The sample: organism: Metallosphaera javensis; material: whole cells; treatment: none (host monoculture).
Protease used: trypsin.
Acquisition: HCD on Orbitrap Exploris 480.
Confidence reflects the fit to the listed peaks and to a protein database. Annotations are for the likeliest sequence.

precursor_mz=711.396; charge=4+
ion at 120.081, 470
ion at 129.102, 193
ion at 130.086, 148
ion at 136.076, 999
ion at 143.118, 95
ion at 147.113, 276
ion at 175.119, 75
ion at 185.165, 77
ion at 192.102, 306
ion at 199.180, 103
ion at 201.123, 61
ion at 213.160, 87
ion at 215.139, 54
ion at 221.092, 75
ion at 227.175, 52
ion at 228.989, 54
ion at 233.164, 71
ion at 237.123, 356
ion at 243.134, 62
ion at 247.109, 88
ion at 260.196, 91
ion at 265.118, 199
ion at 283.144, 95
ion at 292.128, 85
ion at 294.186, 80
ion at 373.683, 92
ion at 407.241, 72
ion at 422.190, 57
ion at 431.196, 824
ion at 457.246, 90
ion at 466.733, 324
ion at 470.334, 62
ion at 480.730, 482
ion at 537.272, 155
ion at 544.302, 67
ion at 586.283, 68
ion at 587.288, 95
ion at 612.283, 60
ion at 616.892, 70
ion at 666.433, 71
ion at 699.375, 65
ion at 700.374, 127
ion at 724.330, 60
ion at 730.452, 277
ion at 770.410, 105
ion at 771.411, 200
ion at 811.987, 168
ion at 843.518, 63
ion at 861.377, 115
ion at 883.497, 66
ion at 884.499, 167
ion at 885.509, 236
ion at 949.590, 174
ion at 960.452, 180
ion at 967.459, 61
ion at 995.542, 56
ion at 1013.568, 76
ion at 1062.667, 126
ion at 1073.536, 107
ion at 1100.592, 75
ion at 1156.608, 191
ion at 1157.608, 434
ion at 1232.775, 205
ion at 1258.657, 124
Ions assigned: 147.11 (y1); 260.20 (y2); 470.33 (y4); 949.59 (y8); 1062.67 (y9); 1232.78 (y11); 616.89 (y11^2); 730.45 (y14^2); 811.99 (y15^2); 885.51 (y16^2); 883.50 (y24^3); 407.24 (b4); 544.30 (b5); 373.68 (b7^2); 861.38 (b8); 431.20 (b8^2); 960.45 (b9); 480.73 (b9^2); 1073.54 (b10); 537.27 (b10^2); 129.10 (y1-H2O); 130.09 (y1-NH3); 422.19 (b8-H2O^2); 185.17 (VI-CO internal); 199.18 (IL-CO internal); 213.16 (VI internal); 221.09 (YG internal); 227.18 (IL internal); 292.13 (YGA internal); 120.08 (Imm-F); 136.08 (Imm-Y)
Peptide call: HGVIHSDDVLFYGAVGILPRPEPLIK
ID confidence: 0.99
Competing matches: none
Formula: C133H208N34O35
Calculated mass: 2841.5541 Da
Backbone bonds with an ion: 15 of 25
Neutral mass: 2841.555 Da
Order not fixed by the main ion series: H1-G2, V3-I4, S6-D7, G13-V15, G16-I17, P19-E22, P23-L24